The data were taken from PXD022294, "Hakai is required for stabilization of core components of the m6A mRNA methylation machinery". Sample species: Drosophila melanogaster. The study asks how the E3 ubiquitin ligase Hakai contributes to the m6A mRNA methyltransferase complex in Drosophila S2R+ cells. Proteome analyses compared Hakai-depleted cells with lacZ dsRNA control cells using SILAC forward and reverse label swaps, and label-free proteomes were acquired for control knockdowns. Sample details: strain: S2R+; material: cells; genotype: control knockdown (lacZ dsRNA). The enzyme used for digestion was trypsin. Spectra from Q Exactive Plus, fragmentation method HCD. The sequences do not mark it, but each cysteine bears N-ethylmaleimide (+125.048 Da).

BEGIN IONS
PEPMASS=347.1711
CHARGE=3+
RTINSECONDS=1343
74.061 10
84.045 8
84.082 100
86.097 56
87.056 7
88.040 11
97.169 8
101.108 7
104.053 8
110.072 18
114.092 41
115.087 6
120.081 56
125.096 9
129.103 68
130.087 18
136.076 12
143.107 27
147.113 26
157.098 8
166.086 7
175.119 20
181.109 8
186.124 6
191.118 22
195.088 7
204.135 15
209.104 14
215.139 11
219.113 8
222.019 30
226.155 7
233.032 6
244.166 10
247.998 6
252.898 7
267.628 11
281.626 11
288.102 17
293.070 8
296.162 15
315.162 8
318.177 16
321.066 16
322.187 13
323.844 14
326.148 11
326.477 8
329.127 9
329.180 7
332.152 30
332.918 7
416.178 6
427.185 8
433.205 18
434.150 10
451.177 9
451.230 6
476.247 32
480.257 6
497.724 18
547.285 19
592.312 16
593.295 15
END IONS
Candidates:
1. CHIKDNGK, almost certain
Matched intensity: 37%; Backbone bonds with an ion: 4 of 7; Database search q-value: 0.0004; Precursor neutral mass: 1038.491 Da
Peaks accounted for: 147.113 y1 | 74.061 y1++ | 204.135 y2 | 318.177 y3 | 433.205 y4 | 129.103 y1-H2O | 130.087 y1-NH3 | 186.124 y2-H2O | 416.178 y4-NH3 | 329.180 y6-NH3++ | 84.082 immonium K-NH3 | 86.097 immonium L/I | 87.056 immonium N | 88.040 immonium D | 101.108 immonium K | 110.072 immonium H